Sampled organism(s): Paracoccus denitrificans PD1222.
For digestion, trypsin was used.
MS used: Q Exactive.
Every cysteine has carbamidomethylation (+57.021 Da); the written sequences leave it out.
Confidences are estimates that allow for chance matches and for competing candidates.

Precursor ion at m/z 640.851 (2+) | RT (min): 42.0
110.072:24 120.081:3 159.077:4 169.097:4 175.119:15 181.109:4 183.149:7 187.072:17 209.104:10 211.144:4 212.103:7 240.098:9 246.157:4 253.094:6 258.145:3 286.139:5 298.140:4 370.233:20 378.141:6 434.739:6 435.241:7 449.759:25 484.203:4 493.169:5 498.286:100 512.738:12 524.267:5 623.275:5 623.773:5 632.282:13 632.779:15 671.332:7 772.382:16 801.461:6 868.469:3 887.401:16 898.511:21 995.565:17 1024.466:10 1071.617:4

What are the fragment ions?
y10²⁺ (498.286) | y9²⁺ (449.759) | y9 (898.511) | y10 (995.565) | b2 (187.072) | y1 (175.119) | y8 (801.461) | b3 (286.139) | y2 (246.157) | a2 (159.077) | a3 (258.145)

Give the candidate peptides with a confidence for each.
- GEVPPGASLQVAR: secure, 99%
Further peaks fit a co-eluting peptide: QEHDTFFMAR [z=2] - y4 (524.267) | y5 (671.332) | y6 (772.382) | y8 (1024.466)